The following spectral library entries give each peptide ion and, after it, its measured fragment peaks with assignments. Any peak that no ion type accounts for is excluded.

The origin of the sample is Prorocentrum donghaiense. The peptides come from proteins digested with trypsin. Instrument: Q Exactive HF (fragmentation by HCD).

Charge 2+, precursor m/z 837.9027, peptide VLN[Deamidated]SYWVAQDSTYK
<peaks>
• 129.102   24 <y1-H2O>
• 130.086   7 <y1-NH3>
• 136.076   50 <immonium Y>
• 147.112   16 <y1>
• 159.091   19 <immonium W>
• 175.071   8 <N[Deamidated]S-CO internal>
• 185.164   100 <a2>
• 200.103   4 <AQ internal>
• 201.123   9 <LN[Deamidated]-CO internal>
• 203.065   7 <N[Deamidated]S internal>
• 213.159   33 <b2>
• 229.117   6 <LN[Deamidated] internal>
• 244.092   6 <QD internal>
• 258.158   5 <WV-CO internal>
• 286.155   5 <WV internal>
• 298.139   6 <LN[Deamidated]S-H2O internal>
• 310.175   11 <y2>
• 315.131   4 <AQD internal>
• 316.149   7 <LN[Deamidated]S internal>
• 322.153   7 <YW-CO internal>
• 348.118   22 <N[Deamidated]SY-H2O internal>
• 350.149   15 <YW internal>
• 366.129   14 <N[Deamidated]SY internal>
• 411.224   8 <y3>
• 415.213   5 <b4>
• 498.255   22 <y4>
• 552.207   14 <N[Deamidated]SYW internal>
• 613.279   16 <y5>
• 724.313   6 <y6-NH3>
• 741.338   16 <y6>
• 812.377   70 <y7>
• 911.444   52 <y8>
• 1097.525   36 <y9>
• 1260.587   17 <y10>
• 1347.624   5 <y11>
• 1462.646   23 <y12>
</peaks>
Conf.: 99%